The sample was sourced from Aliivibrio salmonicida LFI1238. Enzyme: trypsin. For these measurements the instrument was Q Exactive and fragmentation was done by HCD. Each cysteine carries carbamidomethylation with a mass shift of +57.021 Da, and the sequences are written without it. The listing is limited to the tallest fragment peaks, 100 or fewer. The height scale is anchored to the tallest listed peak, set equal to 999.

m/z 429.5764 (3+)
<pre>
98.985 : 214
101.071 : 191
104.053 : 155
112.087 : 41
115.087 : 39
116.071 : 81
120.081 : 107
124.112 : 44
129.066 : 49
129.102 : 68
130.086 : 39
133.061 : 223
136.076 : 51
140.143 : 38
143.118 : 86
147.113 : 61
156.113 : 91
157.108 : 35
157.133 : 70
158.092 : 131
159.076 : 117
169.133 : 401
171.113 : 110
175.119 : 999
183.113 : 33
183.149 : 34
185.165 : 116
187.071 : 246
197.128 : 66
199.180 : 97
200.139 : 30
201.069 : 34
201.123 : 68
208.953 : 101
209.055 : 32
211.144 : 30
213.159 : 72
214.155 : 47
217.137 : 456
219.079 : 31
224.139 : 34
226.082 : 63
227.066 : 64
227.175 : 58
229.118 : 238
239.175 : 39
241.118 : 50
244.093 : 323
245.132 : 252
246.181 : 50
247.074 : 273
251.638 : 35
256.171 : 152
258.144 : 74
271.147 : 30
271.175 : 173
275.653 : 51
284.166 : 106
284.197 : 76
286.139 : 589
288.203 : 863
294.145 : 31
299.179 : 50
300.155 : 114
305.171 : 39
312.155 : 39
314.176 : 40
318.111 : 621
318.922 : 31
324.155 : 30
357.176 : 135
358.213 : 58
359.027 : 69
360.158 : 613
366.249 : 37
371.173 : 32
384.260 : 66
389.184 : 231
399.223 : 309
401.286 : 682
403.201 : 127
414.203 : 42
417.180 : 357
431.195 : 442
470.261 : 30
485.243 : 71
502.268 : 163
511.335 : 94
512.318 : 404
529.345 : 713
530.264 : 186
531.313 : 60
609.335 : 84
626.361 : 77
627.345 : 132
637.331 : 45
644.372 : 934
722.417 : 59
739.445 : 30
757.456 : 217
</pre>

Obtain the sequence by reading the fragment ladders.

Converting the precursor at m/z 429.5764 (3+) to neutral mass gives 1285.707 Da.

y series, read from the C-terminus, starting from water plus a proton (19.018):
y1 175.119: +156.101 = R
y2 288.203: +113.084 = L/I
y3 401.286: +113.083 = L/I
y4 529.345: +128.059 = Q
y5 644.372: +115.027 = D
y6 757.456: +113.084 = L/I
Between the last y ion and the whole peptide (MH+): 529.26 = residues not identified by this step

Stepping through the b ions from the N-terminus, beginning from a proton (1.007):
b2 245.132: +244.125 = maybe F + P, or L/I + M; order not shown
b3 360.158: +115.026 = D
b4 431.195: +71.037 = A
b5 530.264: +99.069 = V

Reading, N- to C-terminus: [244.125 Da]DAVLDQLLR (unresolved stretches are given as masses). I and L are not distinguished.

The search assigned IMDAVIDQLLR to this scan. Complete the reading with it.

IM weighs 244.125, for the gap of 244.125.
Its calculated mass is 1285.706 Da, and the precursor gives 1285.707.

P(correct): 99%
Identified fragments: 101.071 Q immonium, 104.053 M immonium, 112.087 R-NH3 immonium, 143.118 internal AV-CO, 157.108 y1-H2O, 158.092 y1-NH3, 159.076 internal DA-CO, 171.113 internal AV, 175.119 y1, 185.165 internal VI-CO, 187.071 internal DA, 199.180 internal LL-CO, 201.123 internal ID-CO, 213.159 internal VI, 217.137 a2, 219.079 internal MD-CO, 227.175 internal LL, 229.118 internal ID, 244.093 internal DQ, 245.132 b2, 247.074 internal MD, 271.175 y2-NH3, 284.197 internal AVI, 286.139 internal DAV, 288.203 y2, 314.176 y5-NH3²⁺, 318.111 internal MDA, 357.176 internal IDQ, 360.158 b3, 384.260 y3-NH3, 399.223 internal DAVI, 401.286 y3, 403.201 a4, 417.180 internal MDAV, 431.195 b4, 470.261 internal IDQL, 502.268 a5, 511.335 y4-H2O, 512.318 y4-NH3, 529.345 y4, 530.264 b5, 626.361 y5-H2O, 627.345 y5-NH3, 644.372 y5, 739.445 y6-H2O, 757.456 y6